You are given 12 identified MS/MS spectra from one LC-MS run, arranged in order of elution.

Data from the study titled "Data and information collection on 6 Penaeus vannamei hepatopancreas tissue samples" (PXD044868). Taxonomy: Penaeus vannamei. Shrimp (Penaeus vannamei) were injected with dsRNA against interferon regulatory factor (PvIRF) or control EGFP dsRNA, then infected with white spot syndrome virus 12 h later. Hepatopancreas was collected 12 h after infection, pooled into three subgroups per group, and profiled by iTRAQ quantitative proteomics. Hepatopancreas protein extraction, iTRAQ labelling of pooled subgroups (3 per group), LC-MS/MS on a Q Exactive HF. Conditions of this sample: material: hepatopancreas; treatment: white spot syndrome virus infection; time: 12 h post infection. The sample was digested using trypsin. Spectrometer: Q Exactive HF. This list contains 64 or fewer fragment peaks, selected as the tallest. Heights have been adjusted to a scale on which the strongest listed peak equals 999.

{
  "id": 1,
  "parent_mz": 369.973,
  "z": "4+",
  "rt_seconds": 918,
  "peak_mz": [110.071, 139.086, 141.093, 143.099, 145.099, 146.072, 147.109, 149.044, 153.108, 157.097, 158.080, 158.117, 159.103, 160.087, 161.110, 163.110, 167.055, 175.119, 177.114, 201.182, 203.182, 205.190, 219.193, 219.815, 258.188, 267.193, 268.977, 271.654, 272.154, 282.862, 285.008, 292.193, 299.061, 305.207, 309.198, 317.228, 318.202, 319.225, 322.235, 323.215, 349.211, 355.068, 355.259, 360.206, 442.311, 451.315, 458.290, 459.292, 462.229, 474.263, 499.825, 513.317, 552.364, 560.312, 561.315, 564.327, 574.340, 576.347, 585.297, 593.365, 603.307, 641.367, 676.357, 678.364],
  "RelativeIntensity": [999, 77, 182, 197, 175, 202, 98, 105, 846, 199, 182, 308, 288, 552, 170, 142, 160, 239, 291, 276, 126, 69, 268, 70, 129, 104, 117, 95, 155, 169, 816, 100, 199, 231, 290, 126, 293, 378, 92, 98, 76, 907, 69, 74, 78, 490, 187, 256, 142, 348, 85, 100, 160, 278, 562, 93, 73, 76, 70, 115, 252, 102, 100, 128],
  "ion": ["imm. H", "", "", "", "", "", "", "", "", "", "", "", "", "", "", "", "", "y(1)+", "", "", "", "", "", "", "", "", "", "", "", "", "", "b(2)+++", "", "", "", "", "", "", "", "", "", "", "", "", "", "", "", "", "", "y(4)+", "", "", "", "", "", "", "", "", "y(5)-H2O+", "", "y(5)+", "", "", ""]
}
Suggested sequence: (+304.21)-K(+304.21)HEGLER, very likely, 85%
PTMs: an iTRAQ 8-plex tag on the N-terminus and an iTRAQ 8-plex tag on K1
Calculated mass: 1475.8670 Da
Source protein: Spectrin alpha chain (C7M84_018870, A0A3R7LUE4)
Neutral mass: 1475.863 Da

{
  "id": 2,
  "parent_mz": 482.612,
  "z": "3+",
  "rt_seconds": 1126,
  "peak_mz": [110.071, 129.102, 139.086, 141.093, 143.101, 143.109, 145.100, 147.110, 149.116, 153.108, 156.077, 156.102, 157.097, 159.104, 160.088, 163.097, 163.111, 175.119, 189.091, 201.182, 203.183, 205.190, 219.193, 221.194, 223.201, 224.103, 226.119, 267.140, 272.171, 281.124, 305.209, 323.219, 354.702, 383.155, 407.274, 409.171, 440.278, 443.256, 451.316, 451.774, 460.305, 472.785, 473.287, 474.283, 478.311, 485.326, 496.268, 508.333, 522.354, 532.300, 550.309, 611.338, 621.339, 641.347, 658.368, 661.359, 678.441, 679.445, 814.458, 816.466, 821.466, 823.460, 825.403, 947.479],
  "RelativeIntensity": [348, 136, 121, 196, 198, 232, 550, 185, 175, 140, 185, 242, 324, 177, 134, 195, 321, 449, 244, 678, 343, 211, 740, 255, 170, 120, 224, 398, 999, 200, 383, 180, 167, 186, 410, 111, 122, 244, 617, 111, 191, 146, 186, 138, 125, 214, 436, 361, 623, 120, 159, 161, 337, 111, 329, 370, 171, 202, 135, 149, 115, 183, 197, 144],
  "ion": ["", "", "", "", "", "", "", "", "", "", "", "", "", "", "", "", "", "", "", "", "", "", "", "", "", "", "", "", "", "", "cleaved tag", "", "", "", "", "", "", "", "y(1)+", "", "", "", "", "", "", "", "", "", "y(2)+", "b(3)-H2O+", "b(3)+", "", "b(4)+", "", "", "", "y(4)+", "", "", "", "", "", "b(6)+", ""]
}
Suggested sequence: (+304.21)-GSTAM(+15.99)GVAK(+304.21), very likely, 90%
PTMs: an iTRAQ 8-plex tag on the N-terminus, oxidation on M5 and an iTRAQ 8-plex tag on K9
Calculated mass: 1444.8169 Da
Source protein: Phosphate carrier protein, mitochondrial (C7M84_008017, A0A3R7MZV2)
Position in protein: 283-291
Neutral mass: 1444.814 Da

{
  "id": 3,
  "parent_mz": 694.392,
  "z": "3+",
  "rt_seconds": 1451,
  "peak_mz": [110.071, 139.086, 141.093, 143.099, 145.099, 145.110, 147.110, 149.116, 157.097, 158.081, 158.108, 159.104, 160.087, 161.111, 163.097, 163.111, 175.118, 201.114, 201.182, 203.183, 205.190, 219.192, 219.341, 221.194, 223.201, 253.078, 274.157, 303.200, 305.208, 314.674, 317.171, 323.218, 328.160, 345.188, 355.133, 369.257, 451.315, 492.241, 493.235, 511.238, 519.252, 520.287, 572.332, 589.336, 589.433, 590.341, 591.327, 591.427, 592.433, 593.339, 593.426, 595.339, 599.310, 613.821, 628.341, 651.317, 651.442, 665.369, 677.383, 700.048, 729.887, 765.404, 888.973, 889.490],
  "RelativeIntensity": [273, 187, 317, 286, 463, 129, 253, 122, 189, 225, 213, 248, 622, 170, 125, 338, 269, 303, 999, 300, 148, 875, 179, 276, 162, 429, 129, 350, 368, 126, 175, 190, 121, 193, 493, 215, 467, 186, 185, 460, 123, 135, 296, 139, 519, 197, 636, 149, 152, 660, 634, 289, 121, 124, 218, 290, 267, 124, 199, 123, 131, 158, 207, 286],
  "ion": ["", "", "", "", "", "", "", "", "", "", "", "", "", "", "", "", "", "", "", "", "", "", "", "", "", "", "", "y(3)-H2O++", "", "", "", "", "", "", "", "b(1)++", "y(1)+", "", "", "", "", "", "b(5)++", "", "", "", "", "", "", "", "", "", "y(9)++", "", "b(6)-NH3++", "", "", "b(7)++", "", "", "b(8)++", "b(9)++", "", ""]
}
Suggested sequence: (+304.21)-K(+304.21)FSGDEGEATK(+304.21), very likely, 90%
PTMs: an iTRAQ 8-plex tag on the N-terminus, an iTRAQ 8-plex tag on K1 and an iTRAQ 8-plex tag on K11
Calculated mass: 2080.1569 Da
Source protein: Hydroxyacyl-coenzyme A dehydrogenase, mitochondrial (C7M84_008570, A0A3R7QAN5)
Position in protein: 76-86
Neutral mass: 2080.154 Da

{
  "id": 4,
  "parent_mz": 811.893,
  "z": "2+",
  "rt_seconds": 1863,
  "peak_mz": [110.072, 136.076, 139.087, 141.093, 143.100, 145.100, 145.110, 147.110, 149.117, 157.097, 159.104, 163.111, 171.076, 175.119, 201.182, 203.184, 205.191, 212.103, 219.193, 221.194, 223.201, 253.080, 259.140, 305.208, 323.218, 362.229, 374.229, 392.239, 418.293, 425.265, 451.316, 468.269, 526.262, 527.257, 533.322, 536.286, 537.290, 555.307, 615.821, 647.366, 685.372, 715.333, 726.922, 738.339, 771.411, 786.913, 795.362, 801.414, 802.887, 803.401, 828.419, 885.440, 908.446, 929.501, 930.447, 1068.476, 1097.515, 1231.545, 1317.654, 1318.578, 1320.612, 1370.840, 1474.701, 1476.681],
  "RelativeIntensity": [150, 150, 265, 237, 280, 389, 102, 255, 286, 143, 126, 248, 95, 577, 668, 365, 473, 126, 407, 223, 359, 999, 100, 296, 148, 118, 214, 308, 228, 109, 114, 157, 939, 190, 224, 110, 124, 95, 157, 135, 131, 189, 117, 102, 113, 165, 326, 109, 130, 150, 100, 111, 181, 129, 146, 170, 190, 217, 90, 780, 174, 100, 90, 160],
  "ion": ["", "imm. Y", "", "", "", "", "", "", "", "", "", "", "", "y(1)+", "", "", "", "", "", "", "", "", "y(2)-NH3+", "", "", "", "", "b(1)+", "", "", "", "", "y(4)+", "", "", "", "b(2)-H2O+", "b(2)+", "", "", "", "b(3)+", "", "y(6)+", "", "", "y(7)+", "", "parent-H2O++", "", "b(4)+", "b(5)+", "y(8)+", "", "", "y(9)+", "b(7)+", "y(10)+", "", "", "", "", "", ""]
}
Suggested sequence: (+304.21)-SYC(+57.02)LGPDYSTR, near certain, 99%
PTMs: an iTRAQ 8-plex tag on the N-terminus and carbamidomethylation on C3
Calculated mass: 1621.7713 Da
Neutral mass: 1621.771 Da

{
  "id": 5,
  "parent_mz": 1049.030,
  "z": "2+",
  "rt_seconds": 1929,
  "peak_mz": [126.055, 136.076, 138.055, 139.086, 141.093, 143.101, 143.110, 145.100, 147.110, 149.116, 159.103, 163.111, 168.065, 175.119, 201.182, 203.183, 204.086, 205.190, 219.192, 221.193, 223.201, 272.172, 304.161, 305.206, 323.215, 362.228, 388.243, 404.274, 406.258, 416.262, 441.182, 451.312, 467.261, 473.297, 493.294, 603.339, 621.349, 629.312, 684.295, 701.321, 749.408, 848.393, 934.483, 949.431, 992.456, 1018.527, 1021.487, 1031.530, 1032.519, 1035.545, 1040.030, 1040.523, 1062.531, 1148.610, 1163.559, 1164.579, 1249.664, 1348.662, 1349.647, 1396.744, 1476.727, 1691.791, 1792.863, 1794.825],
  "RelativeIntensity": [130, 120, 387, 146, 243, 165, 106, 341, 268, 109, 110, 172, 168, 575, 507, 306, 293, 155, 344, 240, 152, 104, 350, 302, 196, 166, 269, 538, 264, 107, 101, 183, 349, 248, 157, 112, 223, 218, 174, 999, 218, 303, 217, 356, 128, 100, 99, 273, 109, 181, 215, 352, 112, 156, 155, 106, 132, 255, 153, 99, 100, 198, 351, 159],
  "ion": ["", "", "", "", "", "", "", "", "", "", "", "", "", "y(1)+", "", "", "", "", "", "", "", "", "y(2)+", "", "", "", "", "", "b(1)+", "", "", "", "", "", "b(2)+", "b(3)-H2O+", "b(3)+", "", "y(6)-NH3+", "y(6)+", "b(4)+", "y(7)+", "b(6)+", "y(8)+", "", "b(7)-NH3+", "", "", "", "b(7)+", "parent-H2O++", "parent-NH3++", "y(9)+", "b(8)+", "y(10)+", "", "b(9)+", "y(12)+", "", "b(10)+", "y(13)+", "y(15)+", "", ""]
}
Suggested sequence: (+304.21)-TSQQGQTITFPGNEER, near certain, 99%
PTMs: an iTRAQ 8-plex tag on the N-terminus
Calculated mass: 2096.0441 Da
Source protein: Enhancer of mRNA-decapping protein 4 (C7M84_011046, A0A423T2L6)
Position in protein: 59-74
Neutral mass: 2096.045 Da

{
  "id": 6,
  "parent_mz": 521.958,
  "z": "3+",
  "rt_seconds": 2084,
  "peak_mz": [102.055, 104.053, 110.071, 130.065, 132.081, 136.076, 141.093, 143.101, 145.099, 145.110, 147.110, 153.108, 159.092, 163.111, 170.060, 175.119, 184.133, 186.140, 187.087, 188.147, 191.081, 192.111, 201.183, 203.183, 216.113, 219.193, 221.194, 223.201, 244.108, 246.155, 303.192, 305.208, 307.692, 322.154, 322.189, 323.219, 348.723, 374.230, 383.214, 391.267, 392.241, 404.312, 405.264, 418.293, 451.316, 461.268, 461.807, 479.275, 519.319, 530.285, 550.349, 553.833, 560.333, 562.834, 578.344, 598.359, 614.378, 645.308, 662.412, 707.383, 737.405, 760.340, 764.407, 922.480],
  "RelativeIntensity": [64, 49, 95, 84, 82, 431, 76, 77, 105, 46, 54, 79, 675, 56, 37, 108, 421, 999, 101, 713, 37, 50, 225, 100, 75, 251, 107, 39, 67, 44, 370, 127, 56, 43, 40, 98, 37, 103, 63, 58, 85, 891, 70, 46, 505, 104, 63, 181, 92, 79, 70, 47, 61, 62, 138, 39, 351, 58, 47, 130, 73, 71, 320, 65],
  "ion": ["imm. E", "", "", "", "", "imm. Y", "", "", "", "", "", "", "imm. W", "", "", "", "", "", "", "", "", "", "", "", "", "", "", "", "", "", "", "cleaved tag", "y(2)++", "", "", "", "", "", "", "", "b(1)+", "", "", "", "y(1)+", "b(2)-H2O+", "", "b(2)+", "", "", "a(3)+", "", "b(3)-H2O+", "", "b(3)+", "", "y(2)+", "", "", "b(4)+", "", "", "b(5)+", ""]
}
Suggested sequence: (+304.21)-SSVEGWYK(+304.21), near certain, 99%
PTMs: an iTRAQ 8-plex tag on the N-terminus and an iTRAQ 8-plex tag on K8
Calculated mass: 1562.8554 Da
Neutral mass: 1562.852 Da

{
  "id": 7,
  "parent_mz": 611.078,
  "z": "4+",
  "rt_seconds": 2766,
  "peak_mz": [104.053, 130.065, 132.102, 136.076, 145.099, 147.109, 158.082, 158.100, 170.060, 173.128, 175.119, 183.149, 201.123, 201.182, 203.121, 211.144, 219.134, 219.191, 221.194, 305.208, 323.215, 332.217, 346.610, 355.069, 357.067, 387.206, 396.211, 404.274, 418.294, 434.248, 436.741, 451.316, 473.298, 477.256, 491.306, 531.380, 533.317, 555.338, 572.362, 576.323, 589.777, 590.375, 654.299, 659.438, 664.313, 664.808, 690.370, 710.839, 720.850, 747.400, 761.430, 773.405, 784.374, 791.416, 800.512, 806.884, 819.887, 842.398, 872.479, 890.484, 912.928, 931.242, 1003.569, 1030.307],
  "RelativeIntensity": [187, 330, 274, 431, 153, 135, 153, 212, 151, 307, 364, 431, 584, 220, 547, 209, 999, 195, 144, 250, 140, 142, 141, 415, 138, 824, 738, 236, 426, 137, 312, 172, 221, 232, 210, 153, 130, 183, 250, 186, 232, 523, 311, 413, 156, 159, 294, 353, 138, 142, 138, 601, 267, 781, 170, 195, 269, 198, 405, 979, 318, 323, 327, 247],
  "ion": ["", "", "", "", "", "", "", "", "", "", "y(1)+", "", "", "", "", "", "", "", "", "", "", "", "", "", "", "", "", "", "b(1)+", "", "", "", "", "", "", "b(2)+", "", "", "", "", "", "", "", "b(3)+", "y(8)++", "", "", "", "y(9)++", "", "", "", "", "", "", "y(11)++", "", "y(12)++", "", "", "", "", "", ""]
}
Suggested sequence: (+304.21)-ILQVAGDLSNDEDC(+57.02)K(+304.21)R, very likely, 90%
PTMs: an iTRAQ 8-plex tag on the N-terminus, carbamidomethylation on C14 and an iTRAQ 8-plex tag on K15
Calculated mass: 2440.2841 Da
Source protein: Putative tropinone reductase 2-like (C7M84_014137, A0A423SU62)
Position in protein: 90-105
Neutral mass: 2440.283 Da

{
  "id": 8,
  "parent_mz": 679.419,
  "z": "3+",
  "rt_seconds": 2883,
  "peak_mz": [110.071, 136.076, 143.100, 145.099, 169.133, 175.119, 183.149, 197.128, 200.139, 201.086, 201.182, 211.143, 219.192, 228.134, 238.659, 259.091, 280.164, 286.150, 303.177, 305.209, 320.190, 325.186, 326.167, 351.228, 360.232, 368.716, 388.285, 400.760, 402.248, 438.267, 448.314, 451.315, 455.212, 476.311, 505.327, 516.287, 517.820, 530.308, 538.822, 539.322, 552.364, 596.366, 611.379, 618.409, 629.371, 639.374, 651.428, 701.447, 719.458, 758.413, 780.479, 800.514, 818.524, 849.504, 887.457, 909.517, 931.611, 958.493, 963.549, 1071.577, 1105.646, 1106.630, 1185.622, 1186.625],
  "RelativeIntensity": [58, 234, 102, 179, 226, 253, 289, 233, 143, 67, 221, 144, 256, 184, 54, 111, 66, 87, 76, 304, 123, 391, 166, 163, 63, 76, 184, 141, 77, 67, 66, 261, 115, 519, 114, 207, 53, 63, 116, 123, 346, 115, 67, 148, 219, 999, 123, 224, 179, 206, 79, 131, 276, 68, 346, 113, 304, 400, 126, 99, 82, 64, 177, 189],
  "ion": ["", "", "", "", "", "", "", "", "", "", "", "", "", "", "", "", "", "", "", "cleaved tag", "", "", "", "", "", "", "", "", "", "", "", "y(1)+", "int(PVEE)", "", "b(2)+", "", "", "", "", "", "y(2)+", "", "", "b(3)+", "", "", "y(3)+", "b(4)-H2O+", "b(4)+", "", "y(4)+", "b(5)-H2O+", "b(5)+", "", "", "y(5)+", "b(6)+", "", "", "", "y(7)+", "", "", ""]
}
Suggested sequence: (+304.21)-TVITVLPVEEVTK(+304.21), near certain, 99%
PTMs: an iTRAQ 8-plex tag on the N-terminus and an iTRAQ 8-plex tag on K13
Calculated mass: 2035.2390 Da
Source protein: Proteasome subunit alpha type (C7M84_016797, A0A423SM29)
Position in protein: 224-236
Neutral mass: 2035.235 Da

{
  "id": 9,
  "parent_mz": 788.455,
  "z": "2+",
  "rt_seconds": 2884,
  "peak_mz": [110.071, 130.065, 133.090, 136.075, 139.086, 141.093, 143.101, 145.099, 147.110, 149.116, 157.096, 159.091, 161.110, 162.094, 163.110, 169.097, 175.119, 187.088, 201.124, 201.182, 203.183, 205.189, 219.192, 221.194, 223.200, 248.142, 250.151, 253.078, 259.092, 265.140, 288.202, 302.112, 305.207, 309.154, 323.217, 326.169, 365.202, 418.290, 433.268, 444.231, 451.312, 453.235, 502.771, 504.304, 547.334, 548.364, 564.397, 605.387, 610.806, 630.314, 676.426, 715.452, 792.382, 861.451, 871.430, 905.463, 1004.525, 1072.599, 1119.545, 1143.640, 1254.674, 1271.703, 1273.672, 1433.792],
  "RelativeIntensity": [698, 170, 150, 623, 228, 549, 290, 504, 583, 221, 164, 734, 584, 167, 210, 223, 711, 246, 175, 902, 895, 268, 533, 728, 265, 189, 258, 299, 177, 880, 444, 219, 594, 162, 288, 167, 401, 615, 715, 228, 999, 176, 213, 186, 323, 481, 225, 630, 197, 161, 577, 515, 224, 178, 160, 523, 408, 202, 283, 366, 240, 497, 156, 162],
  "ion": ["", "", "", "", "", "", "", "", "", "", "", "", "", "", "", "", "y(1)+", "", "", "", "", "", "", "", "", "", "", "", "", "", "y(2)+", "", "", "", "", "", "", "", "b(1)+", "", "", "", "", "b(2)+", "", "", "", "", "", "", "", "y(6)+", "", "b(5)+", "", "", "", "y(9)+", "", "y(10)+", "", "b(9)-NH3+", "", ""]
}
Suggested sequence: (+304.21)-QALEDSINILR, near certain, 99%
PTMs: an iTRAQ 8-plex tag on the N-terminus
Calculated mass: 1574.8935 Da
Source protein: T-complex protein 1 subunit gamma (C7M84_004987, A0A3R7MH58)
Position in protein: 129-139
Neutral mass: 1574.895 Da

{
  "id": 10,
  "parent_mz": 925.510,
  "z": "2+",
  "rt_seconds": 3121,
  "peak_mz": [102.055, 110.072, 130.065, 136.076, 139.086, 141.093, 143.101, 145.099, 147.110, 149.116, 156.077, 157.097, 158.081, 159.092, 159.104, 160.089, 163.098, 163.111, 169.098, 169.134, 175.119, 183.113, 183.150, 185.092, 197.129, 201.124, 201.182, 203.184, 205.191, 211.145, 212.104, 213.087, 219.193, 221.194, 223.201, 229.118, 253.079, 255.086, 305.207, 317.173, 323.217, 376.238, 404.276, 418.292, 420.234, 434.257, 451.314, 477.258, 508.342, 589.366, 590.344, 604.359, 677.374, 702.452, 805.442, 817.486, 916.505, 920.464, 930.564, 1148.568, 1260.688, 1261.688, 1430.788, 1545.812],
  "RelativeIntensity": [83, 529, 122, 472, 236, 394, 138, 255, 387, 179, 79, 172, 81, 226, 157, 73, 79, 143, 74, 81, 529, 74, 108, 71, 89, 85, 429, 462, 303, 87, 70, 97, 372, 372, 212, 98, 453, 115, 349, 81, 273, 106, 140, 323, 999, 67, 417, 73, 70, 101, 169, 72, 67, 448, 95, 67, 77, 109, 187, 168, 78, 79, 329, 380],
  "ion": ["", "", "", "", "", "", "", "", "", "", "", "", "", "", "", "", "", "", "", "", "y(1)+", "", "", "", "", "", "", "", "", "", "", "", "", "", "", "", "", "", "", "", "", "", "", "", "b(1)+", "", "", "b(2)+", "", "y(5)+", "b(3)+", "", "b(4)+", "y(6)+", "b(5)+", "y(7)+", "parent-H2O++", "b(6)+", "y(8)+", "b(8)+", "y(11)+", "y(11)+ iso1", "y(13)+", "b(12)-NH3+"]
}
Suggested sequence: (+304.21)-DGLSQDIDISTLIR, near certain, 99%
PTMs: an iTRAQ 8-plex tag on the N-terminus
Calculated mass: 1849.0100 Da
Source protein: Variable lymphocyte receptor C (C7M84_002343, A0A423TR60)
Position in protein: 625-638
Neutral mass: 1849.005 Da

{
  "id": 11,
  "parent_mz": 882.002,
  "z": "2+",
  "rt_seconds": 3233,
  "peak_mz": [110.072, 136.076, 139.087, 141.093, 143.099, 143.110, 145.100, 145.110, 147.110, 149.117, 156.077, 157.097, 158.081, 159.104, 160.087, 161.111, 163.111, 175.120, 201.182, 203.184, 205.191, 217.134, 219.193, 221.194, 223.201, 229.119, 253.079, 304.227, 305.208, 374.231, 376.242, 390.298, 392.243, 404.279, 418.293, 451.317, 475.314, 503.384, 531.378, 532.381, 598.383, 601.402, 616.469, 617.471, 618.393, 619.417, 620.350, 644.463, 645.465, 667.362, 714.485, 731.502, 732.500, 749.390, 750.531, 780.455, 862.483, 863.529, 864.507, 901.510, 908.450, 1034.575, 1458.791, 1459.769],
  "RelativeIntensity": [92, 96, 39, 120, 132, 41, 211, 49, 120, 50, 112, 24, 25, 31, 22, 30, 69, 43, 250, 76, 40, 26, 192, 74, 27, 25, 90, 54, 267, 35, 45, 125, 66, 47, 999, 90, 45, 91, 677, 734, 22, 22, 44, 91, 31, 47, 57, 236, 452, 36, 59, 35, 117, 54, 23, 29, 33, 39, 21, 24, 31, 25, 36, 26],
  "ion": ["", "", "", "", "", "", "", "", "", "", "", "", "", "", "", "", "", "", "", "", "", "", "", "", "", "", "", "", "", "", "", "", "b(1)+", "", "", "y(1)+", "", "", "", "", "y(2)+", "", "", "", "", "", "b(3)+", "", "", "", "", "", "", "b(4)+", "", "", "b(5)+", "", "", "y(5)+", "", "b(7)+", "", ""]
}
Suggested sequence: (+304.21)-SIDEITAMFK(+304.21), very likely, 90%
PTMs: an iTRAQ 8-plex tag on the N-terminus and an iTRAQ 8-plex tag on K10
Calculated mass: 1761.9796 Da
Source protein: Major facilitator superfamily (MFS) profile domain-containing protein (C7M84_023555, A0A3R7NC82)
Position in protein: 468-477
Neutral mass: 1761.989 Da

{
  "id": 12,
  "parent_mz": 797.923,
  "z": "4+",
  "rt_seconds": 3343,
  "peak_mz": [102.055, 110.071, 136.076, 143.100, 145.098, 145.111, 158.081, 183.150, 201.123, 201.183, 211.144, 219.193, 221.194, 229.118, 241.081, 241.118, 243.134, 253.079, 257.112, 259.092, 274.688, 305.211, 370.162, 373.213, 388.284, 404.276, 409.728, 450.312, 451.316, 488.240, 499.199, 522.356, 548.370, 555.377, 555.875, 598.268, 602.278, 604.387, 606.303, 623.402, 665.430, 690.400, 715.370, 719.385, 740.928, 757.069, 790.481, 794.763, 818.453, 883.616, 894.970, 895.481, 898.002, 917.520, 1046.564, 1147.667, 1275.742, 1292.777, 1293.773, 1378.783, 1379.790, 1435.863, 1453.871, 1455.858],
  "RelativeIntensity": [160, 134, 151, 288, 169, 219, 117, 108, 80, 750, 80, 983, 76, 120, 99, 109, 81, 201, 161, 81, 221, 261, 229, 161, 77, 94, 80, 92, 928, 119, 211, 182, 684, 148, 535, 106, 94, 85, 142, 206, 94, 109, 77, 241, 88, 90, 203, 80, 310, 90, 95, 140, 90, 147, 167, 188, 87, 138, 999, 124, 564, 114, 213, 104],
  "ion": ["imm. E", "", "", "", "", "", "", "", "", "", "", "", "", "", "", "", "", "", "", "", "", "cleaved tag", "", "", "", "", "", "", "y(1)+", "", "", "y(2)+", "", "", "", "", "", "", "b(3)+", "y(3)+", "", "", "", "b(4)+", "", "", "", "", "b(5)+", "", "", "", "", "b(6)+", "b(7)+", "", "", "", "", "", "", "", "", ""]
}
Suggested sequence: (+304.21)-GEDIVVEIDFENLQETTESLTAK(+304.21), very likely, 90%
PTMs: an iTRAQ 8-plex tag on the N-terminus and an iTRAQ 8-plex tag on K23
Calculated mass: 3187.6597 Da
Neutral mass: 3187.663 Da